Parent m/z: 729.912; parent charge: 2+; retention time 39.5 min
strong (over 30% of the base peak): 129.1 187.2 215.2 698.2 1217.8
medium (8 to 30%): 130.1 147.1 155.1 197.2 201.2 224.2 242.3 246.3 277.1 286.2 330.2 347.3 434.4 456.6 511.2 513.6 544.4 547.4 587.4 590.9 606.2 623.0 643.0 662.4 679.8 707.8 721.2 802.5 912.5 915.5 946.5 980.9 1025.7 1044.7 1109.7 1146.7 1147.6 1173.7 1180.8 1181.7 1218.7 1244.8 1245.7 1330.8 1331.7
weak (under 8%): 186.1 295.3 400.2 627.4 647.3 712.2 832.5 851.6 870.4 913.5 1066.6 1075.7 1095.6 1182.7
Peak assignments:
- 147.1: y1 +K
- 246.3: y2 +V
- 347.3: y3 +T
- 434.4: y4 +S
- 547.4: y5 +L
- 662.4: y6 +D
- 832.5: y8 +GI
- 946.5: y9 +N
- 1075.7: y10 +E
- 1146.7: y11 +A
- 1217.8: y12 +A
- 1330.8: y13 +L
- 242.3: b2 +KL
- 627.4: b6
- 912.5: b9 +GID
- 1025.7: b10 +L
- 129.1: y1-H2O
- 224.2: b2-H2O
- 295.3: b3-H2O
- 1095.6: b11-NH3
- 721.2: precursor-H2O^2
- 913.5: b9+i
- 1147.6: y11+i
- 1218.7: y12+i
- 1331.7: y13+i
Possible peptides:
* KLAAENGIDLSTVK	0.99
Modifications: none | Formula: C63H111N17O22 | Theoretical neutral mass: 1457.8090 Da | Explained intensity: 41% | Backbone bonds with an ion: 12 of 13 | Species: Mycolicibacterium smegmatis | Residues the ladder does not order: G7-I8

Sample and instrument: The analysed material came from Mycolicibacterium smegmatis. Whole-cell proteomics of Mycobacterium smegmatis wild type and a nagA deletion mutant grown in 7H9 medium to mid-exponential phase. The study asks how loss of the GlcNAc-6-P deacetylase NagA changes cell wall related protein abundance. Sample details: material: whole cells; medium: Middlebrook 7H9; time: mid-exponential phase (OD600 0.8); genotype: wild type. The sample was digested using trypsin. What were the spectra measured on? Orbitrap Fusion. Fragment masses are of low resolution, good to about 0.5 m/z.